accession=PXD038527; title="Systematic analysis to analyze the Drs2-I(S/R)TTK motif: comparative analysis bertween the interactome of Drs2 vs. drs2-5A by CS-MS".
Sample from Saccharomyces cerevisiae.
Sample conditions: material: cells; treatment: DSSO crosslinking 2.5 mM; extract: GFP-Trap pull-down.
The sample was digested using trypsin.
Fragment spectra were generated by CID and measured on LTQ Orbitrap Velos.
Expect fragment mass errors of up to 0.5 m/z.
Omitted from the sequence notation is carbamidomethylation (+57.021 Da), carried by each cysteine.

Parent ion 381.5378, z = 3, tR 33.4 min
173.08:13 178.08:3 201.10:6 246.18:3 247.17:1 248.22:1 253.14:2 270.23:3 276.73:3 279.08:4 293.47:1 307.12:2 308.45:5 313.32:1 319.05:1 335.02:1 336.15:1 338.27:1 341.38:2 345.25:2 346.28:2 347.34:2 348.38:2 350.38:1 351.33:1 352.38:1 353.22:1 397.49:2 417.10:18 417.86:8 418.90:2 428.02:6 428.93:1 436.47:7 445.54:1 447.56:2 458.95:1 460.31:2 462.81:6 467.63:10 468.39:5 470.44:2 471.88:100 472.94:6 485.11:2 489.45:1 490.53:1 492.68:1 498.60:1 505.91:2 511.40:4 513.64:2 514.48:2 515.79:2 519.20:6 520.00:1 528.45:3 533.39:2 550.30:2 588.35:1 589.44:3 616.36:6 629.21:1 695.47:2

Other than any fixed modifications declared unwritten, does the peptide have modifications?
No modification to report.

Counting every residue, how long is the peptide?
Residues: 10.

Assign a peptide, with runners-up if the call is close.
SLSCAINHIK (prob. 99%)

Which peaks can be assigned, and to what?
mz,ion
511.40,y4+
471.88,y8++
528.45,y9++
201.10,b2+
519.20,b5+
173.08,a2+
520.00,b5+ isotope

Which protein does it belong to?
Trafficking protein particle complex II-specific subunit 120 (TRS120, Q04183), residues 881 to 890.

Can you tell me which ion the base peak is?
The identity of the m/z 471.88 peak is y8++: the last 8 residues (SCAINHIK), charge 2+.